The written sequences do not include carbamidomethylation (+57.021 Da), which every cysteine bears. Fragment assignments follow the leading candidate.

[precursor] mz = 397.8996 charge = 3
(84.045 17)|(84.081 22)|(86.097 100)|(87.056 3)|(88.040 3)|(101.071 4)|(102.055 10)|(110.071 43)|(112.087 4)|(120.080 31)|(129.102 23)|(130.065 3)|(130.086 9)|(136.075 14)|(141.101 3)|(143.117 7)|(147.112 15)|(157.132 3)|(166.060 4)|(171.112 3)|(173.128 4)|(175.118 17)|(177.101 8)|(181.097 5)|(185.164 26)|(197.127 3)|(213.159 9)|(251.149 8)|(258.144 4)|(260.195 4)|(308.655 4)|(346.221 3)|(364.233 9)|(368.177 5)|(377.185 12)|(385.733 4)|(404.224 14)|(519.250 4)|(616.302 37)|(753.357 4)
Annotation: {"imm L/I": 86.097, "imm H": 110.071, "y6": 616.302, "a2": 185.164, "y1": 175.118, "y4": 404.224, "y7 2+": 377.185, "int. LLH": 364.233, "b2": 213.159, "int. LH": 251.149, "y7-H2O 2+": 368.177, "y7": 753.357, "imm R-NH3": 112.087, "y6 2+": 308.655, "y5": 519.250, "b7-H2O 2+": 385.733, "imm D": 88.040}
Sequence: LVLLHPDAASR (0.99)
Molecular formula: C53H90N16O15 | Monoisotopic mass: 1190.6772 Da | Matched intensity: 60% | Bond coverage: 6 of 10 | Species: Phaeodactylum tricornutum | Measured neutral mass: 1190.677 Da | Order taken from the database: L1-V2, A8-S10

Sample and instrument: Sample origin: Phaeodactylum tricornutum. The digest was prepared with trypsin. Acquired on Q Exactive Plus.